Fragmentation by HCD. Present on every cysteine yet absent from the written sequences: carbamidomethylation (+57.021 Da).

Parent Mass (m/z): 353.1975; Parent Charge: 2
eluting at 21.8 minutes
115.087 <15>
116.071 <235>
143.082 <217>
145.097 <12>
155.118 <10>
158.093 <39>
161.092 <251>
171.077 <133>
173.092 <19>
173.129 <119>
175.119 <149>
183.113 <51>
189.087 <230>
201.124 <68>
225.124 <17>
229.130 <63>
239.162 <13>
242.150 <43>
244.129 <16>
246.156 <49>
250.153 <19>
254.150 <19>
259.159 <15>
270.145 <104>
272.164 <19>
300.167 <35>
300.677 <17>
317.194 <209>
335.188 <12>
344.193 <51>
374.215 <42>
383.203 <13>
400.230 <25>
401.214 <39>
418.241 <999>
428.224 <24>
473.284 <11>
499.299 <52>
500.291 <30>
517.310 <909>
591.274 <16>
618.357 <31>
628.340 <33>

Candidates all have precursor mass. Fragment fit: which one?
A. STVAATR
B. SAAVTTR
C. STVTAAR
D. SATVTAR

Candidate C, STVTAAR. Compare the matched b and y ions: 6 for A, 2 for B, 8 for C and 3 for D.

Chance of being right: 99%
Peak annotations:
  115.087 int AA-CO
  143.082 int AA
  145.097 int TA-CO
  158.093 y1-NH3
  161.092 a2
  171.077 b2-H2O
  173.092 int TA
  173.129 int TV-CO
  175.119 y1
  183.113 int TV-H2O
  189.087 b2
  201.124 int TV
  229.130 y2-NH3
  244.129 int TAA
  246.156 y2
  250.153 y5-H2O++
  259.159 y5++
  270.145 b3-H2O
  300.167 y3-NH3
  300.677 y6-H2O++
  317.194 y3
  344.193 parent-H2O++
  400.230 y4-H2O
  401.214 y4-NH3
  418.241 y4
  499.299 y5-H2O
  517.310 y5
  618.357 y6